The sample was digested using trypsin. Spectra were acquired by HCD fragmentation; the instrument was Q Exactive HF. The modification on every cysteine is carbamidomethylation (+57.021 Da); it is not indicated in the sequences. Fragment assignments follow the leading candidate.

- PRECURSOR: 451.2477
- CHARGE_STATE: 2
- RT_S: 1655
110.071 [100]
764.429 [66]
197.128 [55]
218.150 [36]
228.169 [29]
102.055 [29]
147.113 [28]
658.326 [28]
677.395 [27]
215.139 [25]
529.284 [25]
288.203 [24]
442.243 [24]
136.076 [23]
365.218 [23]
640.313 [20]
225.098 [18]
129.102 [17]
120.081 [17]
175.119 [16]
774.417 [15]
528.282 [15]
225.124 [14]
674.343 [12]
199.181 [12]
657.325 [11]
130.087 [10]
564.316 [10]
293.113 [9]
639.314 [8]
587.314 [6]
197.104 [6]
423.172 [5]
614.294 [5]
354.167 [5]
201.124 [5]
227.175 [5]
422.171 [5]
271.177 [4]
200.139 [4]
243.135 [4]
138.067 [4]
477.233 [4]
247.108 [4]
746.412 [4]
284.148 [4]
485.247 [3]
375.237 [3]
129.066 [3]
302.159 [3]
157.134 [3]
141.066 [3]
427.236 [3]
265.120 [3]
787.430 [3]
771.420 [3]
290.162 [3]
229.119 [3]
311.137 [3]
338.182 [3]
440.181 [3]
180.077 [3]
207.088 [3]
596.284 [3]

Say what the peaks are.
- 102.06: imm(E)
- 110.07: imm(H)
- 120.08: imm(F)
- 175.12: y1
- 197.10: a2
- 207.09: b2-H2O
- 225.10: b2
- 271.18: y2-NH3
- 288.20: y2
- 338.18: b3
- 442.24: prec-H2O++
- 477.23: int(SLFE)
- 485.25: b4
- 564.32: y4
- 596.28: b5-H2O
- 614.29: b5
- 677.40: y5
- 746.41: y6-H2O
- 764.43: y6

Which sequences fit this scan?
HSLFEIR [firm, 99%]

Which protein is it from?
Carboxylic ester hydrolase (CES5A, F7C7A8), residues 394 to 400 (other genes whose proteins hold it: 5).

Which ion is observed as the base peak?
At m/z 110.071: imm(H), corresponding to the immonium ion of histidine.

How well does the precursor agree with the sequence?
The m/z should be 451.2482 in theory, so the error is -1.0 ppm.

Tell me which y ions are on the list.
y1, y2, y4, y5 and y6.